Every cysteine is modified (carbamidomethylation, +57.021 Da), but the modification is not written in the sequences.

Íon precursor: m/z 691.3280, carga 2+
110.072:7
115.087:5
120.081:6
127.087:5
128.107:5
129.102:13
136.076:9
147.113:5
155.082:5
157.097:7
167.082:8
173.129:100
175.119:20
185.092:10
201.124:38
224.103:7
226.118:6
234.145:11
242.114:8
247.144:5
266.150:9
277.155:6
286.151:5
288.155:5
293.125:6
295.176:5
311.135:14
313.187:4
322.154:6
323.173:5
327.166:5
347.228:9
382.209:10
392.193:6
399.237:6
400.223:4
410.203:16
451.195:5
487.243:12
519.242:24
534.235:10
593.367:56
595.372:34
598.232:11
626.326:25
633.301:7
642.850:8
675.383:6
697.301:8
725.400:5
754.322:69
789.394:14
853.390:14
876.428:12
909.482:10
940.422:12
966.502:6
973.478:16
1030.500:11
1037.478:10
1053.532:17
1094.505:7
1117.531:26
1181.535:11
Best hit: SISGPSVGVM[+15.9949]EM[+15.9949]R
Estimated probability: 99%
PTMs: oxidation on M10 and oxidation on M12
Precursor error: +2.7 ppm
Share of listed intensity explained: 61%
Bond coverage: 11 of 12
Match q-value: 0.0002
Protein match: Nucleoporin NUP35 (NUP35, Q8NFH5)
Location: 53-65
Observed mass: 1380.641 Da
Residues the ladder does not order: S1-I2
Fragment annotation: 127.087 [internal-GP-CO], 129.102 [internal-VG-CO], 155.082 [internal-GP], 157.097 [internal-VG], 167.082 [internal-PS-H2O], 173.129 [a_2], 175.119 [y_1], 185.092 [internal-PS], 201.124 [b_2], 224.103 [internal-SGP-H2O], 242.114 [internal-SGP], 288.155 [b_3], 322.154 [y_2], 327.166 [b_4-H2O], 451.195 [y_3], 487.243 [y_9-CH4SO 2+], 519.242 [y_9 2+], 534.235 [y_4-CH4SO], 598.232 [y_4], 633.301 [y_5-CH4SO], 697.301 [y_5], 754.322 [y_6], 789.394 [y_7-CH4SO], 853.390 [y_7], 876.428 [y_8-CH4SO], 940.422 [y_8], 973.478 [y_9-CH4SO], 1030.500 [y_10-CH4SO], 1037.478 [y_9], 1094.505 [y_10], 1117.531 [y_11-CH4SO], 1181.535 [y_11]

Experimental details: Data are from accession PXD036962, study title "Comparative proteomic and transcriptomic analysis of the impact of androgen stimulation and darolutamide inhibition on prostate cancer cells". The sample derives from Homo sapiens. Conditions of this sample: strain: VCaP; material: prostate cancer cell line. The proteins had been digested by trypsin. Spectra were recorded on Q Exactive Plus using HCD fragmentation.